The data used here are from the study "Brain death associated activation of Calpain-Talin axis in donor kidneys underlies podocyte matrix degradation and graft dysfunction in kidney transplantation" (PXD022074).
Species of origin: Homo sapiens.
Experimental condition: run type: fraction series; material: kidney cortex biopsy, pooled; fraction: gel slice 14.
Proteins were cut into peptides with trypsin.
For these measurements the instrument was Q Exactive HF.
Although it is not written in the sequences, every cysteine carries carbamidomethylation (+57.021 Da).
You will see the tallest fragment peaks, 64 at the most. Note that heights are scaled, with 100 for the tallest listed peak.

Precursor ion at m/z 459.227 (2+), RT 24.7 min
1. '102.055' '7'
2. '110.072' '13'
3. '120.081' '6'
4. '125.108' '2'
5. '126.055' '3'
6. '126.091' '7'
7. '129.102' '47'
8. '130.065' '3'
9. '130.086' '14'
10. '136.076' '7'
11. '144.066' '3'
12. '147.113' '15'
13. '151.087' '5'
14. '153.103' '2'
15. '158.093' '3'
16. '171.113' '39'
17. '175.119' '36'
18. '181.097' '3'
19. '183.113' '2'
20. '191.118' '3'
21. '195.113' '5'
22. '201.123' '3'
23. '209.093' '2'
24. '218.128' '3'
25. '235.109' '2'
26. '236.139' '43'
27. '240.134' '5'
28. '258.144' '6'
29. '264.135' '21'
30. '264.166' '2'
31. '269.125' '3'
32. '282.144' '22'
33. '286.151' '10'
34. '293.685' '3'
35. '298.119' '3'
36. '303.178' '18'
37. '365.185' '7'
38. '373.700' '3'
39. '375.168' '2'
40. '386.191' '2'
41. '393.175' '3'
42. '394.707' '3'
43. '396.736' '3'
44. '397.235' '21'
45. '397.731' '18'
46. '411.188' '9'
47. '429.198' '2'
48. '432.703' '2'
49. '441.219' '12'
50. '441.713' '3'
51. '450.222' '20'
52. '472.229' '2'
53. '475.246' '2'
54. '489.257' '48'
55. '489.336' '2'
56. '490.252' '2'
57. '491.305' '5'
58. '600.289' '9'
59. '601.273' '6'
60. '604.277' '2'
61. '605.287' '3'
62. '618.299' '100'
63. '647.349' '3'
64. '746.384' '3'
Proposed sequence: EAVEQWR (prob. 45%); EAVEWQR (prob. 40%); something else (prob. 15%)
Annotation, assuming the first:
- 102.055: a1
- 158.093: y1-NH3
- 171.113: internal-AV
- 175.119: y1
- 282.144: b3-H2O
- 386.191: y6-NH3²⁺
- 394.707: y6²⁺
- 411.188: b4-H2O
- 429.198: b4
- 450.222: p-H2O²⁺
- 472.229: y3-NH3
- 489.257: y3
- 600.289: y4-H2O
- 601.273: y4-NH3
- 618.299: y4